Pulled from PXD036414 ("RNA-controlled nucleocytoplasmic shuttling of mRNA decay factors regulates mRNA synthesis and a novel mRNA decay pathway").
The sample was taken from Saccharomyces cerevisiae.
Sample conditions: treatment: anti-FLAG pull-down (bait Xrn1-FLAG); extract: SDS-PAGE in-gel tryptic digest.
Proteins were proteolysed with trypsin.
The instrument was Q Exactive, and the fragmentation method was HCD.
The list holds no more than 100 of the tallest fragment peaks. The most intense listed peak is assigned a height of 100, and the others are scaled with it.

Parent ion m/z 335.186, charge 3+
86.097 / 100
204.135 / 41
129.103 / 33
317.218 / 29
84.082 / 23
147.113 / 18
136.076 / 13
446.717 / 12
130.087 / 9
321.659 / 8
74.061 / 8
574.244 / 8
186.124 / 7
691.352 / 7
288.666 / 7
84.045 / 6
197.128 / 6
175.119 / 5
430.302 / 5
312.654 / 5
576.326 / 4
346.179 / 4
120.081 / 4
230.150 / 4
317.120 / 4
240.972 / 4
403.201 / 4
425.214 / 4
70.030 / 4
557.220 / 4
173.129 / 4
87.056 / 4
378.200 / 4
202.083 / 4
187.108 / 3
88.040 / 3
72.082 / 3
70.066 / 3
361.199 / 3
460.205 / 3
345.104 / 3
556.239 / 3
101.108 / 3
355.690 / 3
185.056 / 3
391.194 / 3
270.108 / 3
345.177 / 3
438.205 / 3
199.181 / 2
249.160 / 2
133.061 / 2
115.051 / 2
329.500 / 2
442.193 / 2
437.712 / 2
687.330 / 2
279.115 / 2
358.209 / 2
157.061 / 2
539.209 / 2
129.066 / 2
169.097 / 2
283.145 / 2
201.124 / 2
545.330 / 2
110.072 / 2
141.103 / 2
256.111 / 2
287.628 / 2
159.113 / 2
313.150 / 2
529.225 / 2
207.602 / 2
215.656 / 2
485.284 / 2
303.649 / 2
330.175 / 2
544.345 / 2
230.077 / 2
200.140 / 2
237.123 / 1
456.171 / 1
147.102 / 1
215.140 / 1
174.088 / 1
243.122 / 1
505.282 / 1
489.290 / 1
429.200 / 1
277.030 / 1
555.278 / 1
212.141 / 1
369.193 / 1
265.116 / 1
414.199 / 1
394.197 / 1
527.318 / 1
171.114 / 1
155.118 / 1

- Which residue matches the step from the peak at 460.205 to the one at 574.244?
  The separation is 114.039, consistent with asparagine (N) at residue mass 114.043.

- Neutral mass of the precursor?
  1002.536 Da, the result of (m/z minus 1.00728) times 3.

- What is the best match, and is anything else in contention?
  TKDN(deam)NLLGK - good, 90%; TKDNN(deam)LLGK - speculative, 10%
The peaks do not settle the modification site.

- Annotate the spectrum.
  147.113 y1, 74.061 y1++, 204.135 y2, 317.218 y3, 159.113 y3++, 430.302 y4, 215.656 y4++, 544.345 y5, 230.150 b2, 345.177 b3, 460.205 b4, 574.244 b5, 287.628 b5++, 687.330 b6, 129.103 y1-H2O, 130.087 y1-NH3, 186.124 y2-H2O, 187.108 y2-NH3, 527.318 y5-NH3, 212.141 b2-H2O, 442.193 b4-H2O, 556.239 b5-H2O, 557.220 b5-NH3, 279.115 b5-NH3++, 171.114 internal-LG, 202.083 internal-N(deam)N-CO, 230.077 internal-N(deam)N, 345.104 internal-DN(deam)N, 84.082 imm. K-NH3, 86.097 imm. L/I, 87.056 imm. N, 88.040 imm. D, 101.108 imm. K

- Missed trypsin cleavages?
  Number missed: 1, directly after K2.

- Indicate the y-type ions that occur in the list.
  y1, y2, y3, y4 and y5.

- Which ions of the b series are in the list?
  b2, b3, b4, b5 and b6.

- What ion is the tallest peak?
  m/z 86.097: imm. L/I, the immonium ion of leucine or isoleucine.